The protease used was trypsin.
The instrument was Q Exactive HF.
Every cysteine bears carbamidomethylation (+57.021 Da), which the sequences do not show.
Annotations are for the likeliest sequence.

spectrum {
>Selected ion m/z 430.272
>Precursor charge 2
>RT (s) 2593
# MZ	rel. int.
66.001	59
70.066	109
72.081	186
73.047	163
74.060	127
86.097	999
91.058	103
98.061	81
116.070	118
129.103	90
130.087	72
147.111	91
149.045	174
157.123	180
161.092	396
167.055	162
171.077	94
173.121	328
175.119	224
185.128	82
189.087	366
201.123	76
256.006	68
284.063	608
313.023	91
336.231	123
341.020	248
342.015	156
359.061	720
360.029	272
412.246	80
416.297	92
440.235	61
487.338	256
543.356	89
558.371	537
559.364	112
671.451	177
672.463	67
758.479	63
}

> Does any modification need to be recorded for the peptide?
No, none.

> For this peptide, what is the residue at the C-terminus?
K, lysine.

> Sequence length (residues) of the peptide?
8 residues in total.

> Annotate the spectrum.
86.097 imm(L/I)
558.371 y5
161.092 a2
189.087 b2
487.338 y4
671.451 y6
74.060 a1
336.231 y6++
171.077 b2-H2O
416.297 y3
147.111 y1
129.103 y1-H2O
185.128 internal-LA
201.123 internal-SL
130.087 y1-NH3
758.479 y7

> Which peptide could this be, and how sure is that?
  TSLAALRK (prob. 99%)

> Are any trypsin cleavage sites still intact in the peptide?
After R7; 1 in total.

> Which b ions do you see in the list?
b2.

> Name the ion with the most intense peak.
m/z 86.097 is identified as imm(L/I), representing the immonium ion of leucine or isoleucine.

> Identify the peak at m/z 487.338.
m/z 487.338 is labelled y4, which refers to the last 4 residues (ALRK), charge 1+.